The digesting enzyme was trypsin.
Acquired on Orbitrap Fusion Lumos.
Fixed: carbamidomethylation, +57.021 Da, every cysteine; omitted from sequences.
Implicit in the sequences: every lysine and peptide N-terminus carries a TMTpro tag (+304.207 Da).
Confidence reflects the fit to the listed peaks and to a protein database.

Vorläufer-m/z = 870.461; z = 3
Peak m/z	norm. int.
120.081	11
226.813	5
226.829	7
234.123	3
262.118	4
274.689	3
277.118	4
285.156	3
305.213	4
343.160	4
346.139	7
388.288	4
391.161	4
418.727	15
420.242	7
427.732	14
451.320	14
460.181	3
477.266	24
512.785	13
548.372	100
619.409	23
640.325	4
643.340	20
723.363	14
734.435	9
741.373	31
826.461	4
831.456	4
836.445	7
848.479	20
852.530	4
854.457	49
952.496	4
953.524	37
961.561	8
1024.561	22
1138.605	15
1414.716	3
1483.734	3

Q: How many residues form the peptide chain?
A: It has 18 residues.

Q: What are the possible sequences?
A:
- DYGTIVANFESFINDAPK, 99%

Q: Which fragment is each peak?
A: y1 451.32, y2 548.37, y2^2+ 274.69, y3 619.41, y4 734.44, y5 848.48, y6 961.56, b1 420.24, b3 640.33, b4 741.37, b5 854.46, b6 953.52, b7 1024.56, b8 1138.61, b10 1414.72, y5-NH3 831.46, b4-H2O 723.36, b5-H2O 836.45, b11-H2O 1483.73, a5 826.46, NF-CO internal 234.12, NF internal 262.12, FE internal 277.12, VAN internal 285.16, IND internal 343.16, NFE internal 391.16, imm(F) 120.08, whole tag 305.21

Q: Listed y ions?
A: y1, y2, y3, y4, y5 and y6.

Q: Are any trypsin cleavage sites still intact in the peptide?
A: The peptide contains none.